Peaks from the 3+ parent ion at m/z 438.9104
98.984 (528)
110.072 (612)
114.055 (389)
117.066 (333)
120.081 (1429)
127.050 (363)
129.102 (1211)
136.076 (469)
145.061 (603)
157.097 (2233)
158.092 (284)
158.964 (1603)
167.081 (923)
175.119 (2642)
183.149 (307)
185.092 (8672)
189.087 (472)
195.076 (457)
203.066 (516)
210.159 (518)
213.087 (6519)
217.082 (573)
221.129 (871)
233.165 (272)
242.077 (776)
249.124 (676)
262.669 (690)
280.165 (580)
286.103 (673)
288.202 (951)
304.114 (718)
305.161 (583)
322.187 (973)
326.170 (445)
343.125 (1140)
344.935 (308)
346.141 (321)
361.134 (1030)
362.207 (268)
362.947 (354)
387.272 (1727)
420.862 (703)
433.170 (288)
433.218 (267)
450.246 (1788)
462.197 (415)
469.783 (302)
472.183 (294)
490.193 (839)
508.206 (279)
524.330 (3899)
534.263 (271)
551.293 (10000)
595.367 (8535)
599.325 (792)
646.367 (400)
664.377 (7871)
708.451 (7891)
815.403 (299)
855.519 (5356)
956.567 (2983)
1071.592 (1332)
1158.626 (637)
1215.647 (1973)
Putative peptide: VGSDTFLAHVIR - almost certain, 99%
Formula: C59H95N17O17
Precursor mass error: +0.1 ppm
Bond coverage: 11 of 11
Measured neutral mass: 1313.709 Da
Marked peaks: 110.072 = immonium H | 117.066 = int. GS-CO | 120.081 = immonium F | 127.050 = int. GS-H2O | 129.102 = a2 | 145.061 = int. GS | 157.097 = b2 | 158.092 = y1-NH3 | 175.119 = y1 | 189.087 = int. DT-CO | 203.066 = int. SD | 217.082 = int. DT | 221.129 = int. TF-CO | 249.124 = int. TF | 262.669 = y4++ | 286.103 = int. SDT-H2O | 288.202 = y2 | 304.114 = int. SDT | 322.187 = int. LAH | 361.134 = int. GSDT | 362.207 = int. TFL | 387.272 = y3 | 469.783 = y8-H2O++ | 524.330 = y4 | 595.367 = y5 | 599.325 = y11-H2O++ | 708.451 = y6 | 855.519 = y7 | 956.567 = y8 | 1071.592 = y9 | 1158.626 = y10 | 1215.647 = y11

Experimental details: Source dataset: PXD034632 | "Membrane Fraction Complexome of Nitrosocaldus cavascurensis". Taxon: Candidatus Nitrosocaldus cavascurensis. The peptides result from digestion with trypsin. Acquisition was done on Q Exactive HF. Where isotope peaks gave a fragment's charge, it was converted to its singly charged m/z.